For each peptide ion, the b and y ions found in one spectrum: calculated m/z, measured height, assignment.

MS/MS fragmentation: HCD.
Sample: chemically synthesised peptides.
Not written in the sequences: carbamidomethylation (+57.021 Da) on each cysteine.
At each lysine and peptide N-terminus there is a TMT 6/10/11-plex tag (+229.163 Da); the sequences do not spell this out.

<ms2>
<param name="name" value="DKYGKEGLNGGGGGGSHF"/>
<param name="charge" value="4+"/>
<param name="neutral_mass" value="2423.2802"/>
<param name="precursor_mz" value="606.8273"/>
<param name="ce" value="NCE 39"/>
<mz>166.086 303.145 345.197 351.731 390.177 427.271 433.263 447.199 461.774 470.285 489.292 504.220 526.987 565.001 584.008 603.015 622.023 640.403 641.030 660.037 679.044 704.924 708.055 732.306 733.435 789.977 846.998 875.509 904.019 932.530 989.552 1018.062</mz>
<intensity>9.0 47.0 43.0 9.0 6.0 6.0 4.0 4.0 4.0 20.0 16.0 4.0 16.0 37.0 22.0 21.0 31.0 4.0 53.0 80.0 100.0 12.0 38.0 5.0 10.0 9.0 12.0 8.0 10.0 4.0 4.0 11.0</intensity>
<ion>"y1" "y2" "b1" "b2²⁺" "y3" "b5³⁺" "b3²⁺" "y4" "b4²⁺" "b6³⁺" "b7³⁺" "y5" "b8³⁺" "b9³⁺" "b10³⁺" "b11³⁺" "b12³⁺" "b5²⁺" "b13³⁺" "b14³⁺" "b15³⁺" "b6²⁺" "b16³⁺" "y9" "b7²⁺" "b8²⁺" "b9²⁺" "b10²⁺" "b11²⁺" "b12²⁺" "b14²⁺" "b15²⁺"</ion>
</ms2>

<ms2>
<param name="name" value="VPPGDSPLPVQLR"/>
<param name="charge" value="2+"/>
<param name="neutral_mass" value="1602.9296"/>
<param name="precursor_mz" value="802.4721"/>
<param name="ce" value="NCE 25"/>
<mz>175.119 329.239 426.291 589.830 638.356 695.393 822.520 909.552 992.561 1178.653 1275.706</mz>
<intensity>3.7 88.9 1.9 3.7 100.0 18.5 1.9 24.1 3.7 3.7 59.3</intensity>
<ion>"y1" "b1" "b2" "y11²⁺" "y12²⁺" "b5" "y7" "y8" "b8" "y11" "y12"</ion>
</ms2>

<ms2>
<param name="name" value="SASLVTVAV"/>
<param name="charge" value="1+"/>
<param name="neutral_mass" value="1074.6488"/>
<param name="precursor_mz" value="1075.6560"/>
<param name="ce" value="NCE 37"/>
<mz>189.123 317.202 388.239 475.271 588.355 687.424 788.472 887.540 958.577</mz>
<intensity>2.0 21.0 27.0 100.0 95.0 58.0 36.0 5.0 3.0</intensity>
<ion>"y2" "b1" "b2" "b3" "b4" "b5" "b6" "b7" "b8"</ion>
</ms2>

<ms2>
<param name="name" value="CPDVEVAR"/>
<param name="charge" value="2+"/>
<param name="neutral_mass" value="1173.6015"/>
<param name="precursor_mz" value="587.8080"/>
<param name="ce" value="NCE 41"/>
<mz>175.119 246.156 345.224 390.201 474.267 487.254 573.336 602.281 688.362 701.349 785.415 830.392 929.460</mz>
<intensity>97.0 12.0 39.0 74.0 7.0 1.0 100.0 92.0 7.0 38.0 53.0 75.0 12.0</intensity>
<ion>"y1" "y2" "y3" "b1" "y4" "b2" "y5" "b3" "y6" "b4" "y7" "b5" "b6"</ion>
</ms2>